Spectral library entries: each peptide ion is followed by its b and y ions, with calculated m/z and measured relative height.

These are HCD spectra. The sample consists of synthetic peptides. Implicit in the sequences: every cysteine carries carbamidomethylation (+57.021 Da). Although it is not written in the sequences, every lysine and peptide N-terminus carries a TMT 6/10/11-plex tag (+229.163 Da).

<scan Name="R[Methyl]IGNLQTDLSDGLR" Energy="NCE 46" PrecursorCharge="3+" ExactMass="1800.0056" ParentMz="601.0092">
<mass>175.1190 200.6471 257.1891 285.6999 288.2030 342.7213 345.2245 399.2634 400.2870 460.2514 463.2927 513.8165 547.2834 570.3925 571.3300 627.8720 660.3675 671.3880 684.4354 775.3945 797.5195 876.4421 925.5781 1004.5007 1141.6527</mass>
<rel>54 6 1 2 3 22 100 8 4 6 17 3 18 2 35 2 24 1 16 9 4 10 1 1 3</rel>
<ann>"y1" "b1++" "b2++" "b3++" "y2" "b4++" "y3" "b5++" "b1" "y4" "b6++" "b7++" "y5" "b3" "b8++" "b9++" "y6" "b10++" "b4" "y7" "b5" "y8" "b6" "y9" "b8"</ann>
</scan>

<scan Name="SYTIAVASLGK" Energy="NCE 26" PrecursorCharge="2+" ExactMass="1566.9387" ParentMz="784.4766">
<mass>317.2022 376.2757 433.2972 480.2656 546.3813 581.3132 633.4133 694.3973 704.4504 765.4344 803.5188 864.5028 874.5559 935.5400 987.6400 1022.5720 1088.6876 1135.6560 1192.6775 1251.7510</mass>
<rel>26 31 58 31 22 52 57 68 100 81 53 80 84 44 29 26 33 15 11 22</rel>
<ann>"b1" "y1" "y2" "b2" "y3" "b3" "y4" "b4" "y5" "b5" "y6" "b6" "y7" "b7" "y8" "b8" "y9" "b9" "b10" "y10"</ann>
</scan>

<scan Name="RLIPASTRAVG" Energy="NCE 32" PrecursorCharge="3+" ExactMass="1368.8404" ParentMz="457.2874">
<mass>193.6393 250.1813 306.7234 355.2498 379.7114 386.2713 390.7683 402.2459 434.2843 484.8082 499.3554 503.2936 590.3256 598.3773 612.4395 661.3628 758.4155 780.5293 867.5613 871.4996 968.6090</mass>
<rel>34 22 16 28 18 14 24 41 15 40 8 43 96 14 17 58 100 9 8 12 4</rel>
<ann>"b1++" "b2++" "b3++" "b4++" "y8++" "b1" "b5++" "y4" "b6++" "b7++" "b2" "y5" "y6" "b9++" "b3" "y7" "y8" "b5" "b6" "y9" "b7"</ann>
</scan>

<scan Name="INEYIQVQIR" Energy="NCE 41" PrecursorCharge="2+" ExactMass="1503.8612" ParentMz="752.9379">
<mass>175.1190 288.2030 343.2543 416.2616 457.2972 515.3300 586.3398 643.3886 749.4031 756.4727 862.4872 919.5359 990.5458 1048.5786 1089.6141 1162.6215 1217.6727</mass>
<rel>72 13 43 11 30 11 100 12 95 9 43 19 30 7 5 20 2</rel>
<ann>"y1" "y2" "b1" "y3" "b2" "y4" "b3" "y5" "b4" "y6" "b5" "y7" "b6" "y8" "b7" "y9" "b8"</ann>
</scan>

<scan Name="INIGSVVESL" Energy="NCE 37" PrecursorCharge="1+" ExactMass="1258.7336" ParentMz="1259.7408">
<mass>343.2543 457.2972 570.3813 627.4027 714.4348 813.5032 912.5716 1041.6141 1128.6462</mass>
<rel>54 100 29 33 79 30 20 12 5</rel>
<ann>"b1" "b2" "b3" "b4" "b5" "b6" "b7" "b8" "b9"</ann>
</scan>

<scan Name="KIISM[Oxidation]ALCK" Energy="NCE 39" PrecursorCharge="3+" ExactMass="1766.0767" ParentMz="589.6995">
<mass>268.6568 294.2177 325.1989 350.7597 376.2757 407.3018 450.8178 524.3354 536.3064 559.8540 587.4281 616.3961 649.3904 700.5121 720.4276 813.5963 867.4630 900.6282 954.4950</mass>
<rel>7 48 2 99 60 87 79 27 100 18 20 6 39 13 37 9 3 8 5</rel>
<ann>"y2++" "b1++" "y3++" "b2++" "y1" "b3++" "b4++" "b5++" "y2" "b6++" "b1" "b7++" "y3" "b2" "y4" "b3" "y5" "b4" "y6"</ann>
</scan>

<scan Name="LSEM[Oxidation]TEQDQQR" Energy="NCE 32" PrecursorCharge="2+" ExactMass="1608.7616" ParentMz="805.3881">
<mass>175.1190 303.1775 343.2543 430.2863 431.2361 546.2631 559.3289 674.3217 706.3643 803.3642 807.4120 904.4119 936.4546 1051.4473 1064.5132 1179.5400 1267.5220 1307.5986 1435.6572</mass>
<rel>23 5 40 16 100 6 29 28 9 35 7 17 16 8 8 29 20 7 7</rel>
<ann>"y1" "y2" "b1" "b2" "y3" "y4" "b3" "y5" "b4" "y6" "b5" "y7" "b6" "y8" "b7" "b8" "y10" "b9" "b10"</ann>
</scan>

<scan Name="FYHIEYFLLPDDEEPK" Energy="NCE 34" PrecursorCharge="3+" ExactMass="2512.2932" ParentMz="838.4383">
<mass>339.1841 376.2757 395.7261 460.2474 473.3285 529.7638 540.3019 541.7791 586.3058 602.3711 615.3133 671.8553 677.3608 731.4137 790.4449 846.4406 919.4875 961.4676 1058.5204 1082.5509 1171.6044 1229.6193 1284.6885 1342.7034 1455.7874</mass>
<rel>11 4 7 55 52 17 3 100 4 5 60 14 10 6 5 6 5 4 40 3 3 4 1 4 2</rel>
<ann>"b3++" "y1" "b4++" "b5++" "y2" "y7++" "b2" "b6++" "y8++" "y3" "b7++" "b8++" "b3" "y4" "b4" "y5" "b5" "y6" "y7" "b6" "y8" "b7" "y9" "b8" "b9"</ann>
</scan>

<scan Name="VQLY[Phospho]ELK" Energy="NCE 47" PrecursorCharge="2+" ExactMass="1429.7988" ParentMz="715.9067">
<mass>329.2386 376.2757 457.2972 489.3598 570.3813 618.4024 813.4109 861.4321 942.4535 974.5161</mass>
<rel>96 65 100 32 31 15 9 4 6 3</rel>
<ann>"b1" "y1" "b2" "y2" "b3" "y3" "b4" "y4" "b5" "y5"</ann>
</scan>

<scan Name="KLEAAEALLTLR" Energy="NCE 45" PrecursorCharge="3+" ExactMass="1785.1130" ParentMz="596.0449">
<mass>175.1190 288.2030 294.2177 350.7597 389.2507 415.2810 450.7996 486.3181 502.3347 550.8394 586.3580 587.4281 615.4188 642.9000 686.4559 700.5121 815.4985 829.5547 886.5356 900.5919 957.5728 971.6290 1086.6154 1100.6716 1171.7087 1199.6995 1284.7927</mass>
<rel>52 7 16 7 7 45 23 31 8 100 74 4 7 11 21 2 19 5 9 4 16 4 9 9 7 12 1</rel>
<ann>"y1" "y2" "b1++" "b2++" "y3" "b3++" "b4++" "b5++" "y4" "b6++" "b7++" "b1" "y5" "b8++" "y6" "b2" "y7" "b3" "y8" "b4" "y9" "b5" "y10" "b6" "b7" "y11" "b8"</ann>
</scan>

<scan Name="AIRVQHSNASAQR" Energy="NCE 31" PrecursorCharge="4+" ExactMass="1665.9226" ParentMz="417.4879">
<mass>175.1190 187.6110 231.1270 312.1977 341.2083 374.2146 379.2226 399.2634 402.9017 461.2467 467.7928 511.3088 532.2838 568.3303 603.8489 646.3267</mass>
<rel>32 4 4 18 29 84 70 53 21 100 79 23 55 74 20 18</rel>
<ann>"y1" "y3++" "y4++" "b6+++" "b7+++" "y3" "b8+++" "b5++" "b9+++" "y4" "b6++" "b7++" "y5" "b8++" "b9++" "y6"</ann>
</scan>

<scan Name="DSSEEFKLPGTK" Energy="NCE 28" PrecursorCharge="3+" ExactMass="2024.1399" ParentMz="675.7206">
<mass>316.2025 345.1971 376.2757 432.2292 477.3234 519.2612 534.3448 551.3734 624.9077 631.3976 641.3400 648.3038 689.4290 697.8820 744.4817 746.4084 753.9503 774.9191 777.3464 797.4662 825.4430 840.9822 924.4148 1101.7396 1281.6727 1394.7567</mass>
<rel>3 13 10 5 5 3 10 8 15 100 63 10 7 65 18 1 3 5 18 4 3 16 9 1 4 6</rel>
<ann>"y4++" "b1" "y1" "b2" "y2" "b3" "y3" "y6++" "y7++" "y4" "b7++" "b4" "y8++" "b8++" "y5" "b9++" "y9++" "b10++" "b5" "y10++" "b11++" "y11++" "b6" "y6" "b7" "b8"</ann>
</scan>

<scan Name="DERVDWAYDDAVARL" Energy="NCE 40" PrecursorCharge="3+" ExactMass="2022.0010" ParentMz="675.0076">
<mass>132.1019 288.2030 315.6741 345.1971 359.2401 365.2083 422.7217 458.3085 474.2397 515.7614 529.3456 551.2800 632.8116 644.3726 690.3251 729.4092 747.8386 759.3995 783.3571 832.8914 839.9128 844.4362 868.4099 922.4629 993.5000 1179.5793 1294.6062</mass>
<rel>2 3 23 33 5 4 100 3 8 6 37 9 5 20 20 1 51 9 24 2 5 4 1 9 8 10 2</rel>
<ann>"y1" "y2" "b3++" "b1" "y3" "b4++" "b5++" "y4" "b2" "b6++" "y5" "b7++" "b8++" "y6" "b9++" "b4" "b10++" "y7" "b11++" "b12++" "y14++" "b5" "b13++" "y8" "y9" "y10" "y11"</ann>
</scan>